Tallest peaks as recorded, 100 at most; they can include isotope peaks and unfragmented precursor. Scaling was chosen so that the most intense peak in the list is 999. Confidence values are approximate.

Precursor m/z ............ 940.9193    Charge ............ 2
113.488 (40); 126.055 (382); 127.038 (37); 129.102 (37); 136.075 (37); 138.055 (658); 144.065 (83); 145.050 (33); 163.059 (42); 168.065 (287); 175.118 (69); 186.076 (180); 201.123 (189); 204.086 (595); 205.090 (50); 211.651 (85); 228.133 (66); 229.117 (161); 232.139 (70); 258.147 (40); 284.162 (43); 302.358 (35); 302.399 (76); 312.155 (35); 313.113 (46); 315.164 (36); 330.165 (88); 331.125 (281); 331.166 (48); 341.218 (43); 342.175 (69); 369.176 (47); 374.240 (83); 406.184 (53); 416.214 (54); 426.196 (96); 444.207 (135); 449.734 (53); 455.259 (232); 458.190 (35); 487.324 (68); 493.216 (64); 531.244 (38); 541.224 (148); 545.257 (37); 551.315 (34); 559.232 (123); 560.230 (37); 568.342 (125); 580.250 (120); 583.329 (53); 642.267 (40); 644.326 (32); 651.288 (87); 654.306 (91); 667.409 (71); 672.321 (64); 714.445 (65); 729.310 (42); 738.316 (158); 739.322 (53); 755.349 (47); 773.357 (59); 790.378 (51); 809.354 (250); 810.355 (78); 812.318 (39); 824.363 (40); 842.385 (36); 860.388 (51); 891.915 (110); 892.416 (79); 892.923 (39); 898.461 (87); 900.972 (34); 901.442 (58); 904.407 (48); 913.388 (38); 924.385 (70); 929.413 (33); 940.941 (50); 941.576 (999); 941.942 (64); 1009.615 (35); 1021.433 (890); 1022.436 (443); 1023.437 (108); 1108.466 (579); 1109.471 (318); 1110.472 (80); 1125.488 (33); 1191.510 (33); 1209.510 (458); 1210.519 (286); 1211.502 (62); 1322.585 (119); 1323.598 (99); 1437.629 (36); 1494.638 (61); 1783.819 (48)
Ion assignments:
175.118	y1
201.123	a2
229.117	b2
232.139	y2
312.155	b3-H2O
330.165	b3
331.125	TGGD internal
369.176	b4-H2O
406.184	y3
416.214	a5
426.196	b5-H2O
444.207	b5
493.216	y4
531.244	a6
541.224	b6-H2O
559.232	b6
560.230	b6 isotope
580.250	y5
644.326	a7
651.288	y6
654.306	b7-H2O
672.321	b7
738.316	y7
739.322	y7 isotope
755.349	b8-H2O
773.357	b8
809.354	y8
810.355	y8 isotope
842.385	b9-H2O
860.388	b9
924.385	y9
1021.433	y10
1022.436	y10 isotope
1023.437	y10 2nd isotope
1108.466	y11
1109.471	y11 isotope
1110.472	y11 2nd isotope
1125.488	b12-H2O
1191.510	y12-H2O
1209.510	y12
1210.519	y12 isotope
1211.502	y12 2nd isotope
1322.585	y13
1323.598	y13 isotope
1437.629	y14
1494.638	y15
Peptide call: DLTGGDLTSPDASASSC[Propionamide]GR [probable]
Molecular formula: C73H121N23O33S
Monoisotopic mass: 1879.8218 Da
Precursor mass error: +1.2 ppm
Intensity explained: 53%
Cleavages seen: 17 of 18
Protein match: Neurabin-1 (Ppp1r9a, H3BJD6)
Protein positions: 364-382
Species: Mus musculus
Precursor neutral mass: 1879.824 Da
Order taken from the database: D1-L2

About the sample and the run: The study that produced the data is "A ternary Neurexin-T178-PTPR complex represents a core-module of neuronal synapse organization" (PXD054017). The study covers Mus musculus and Rattus norvegicus. Conditions of this sample: material: brain membrane fraction; treatment: none (input membranes); method: Q Exactive HF-X, HCD top25. Protein cleavage by trypsin. The data were collected using HCD fragmentation.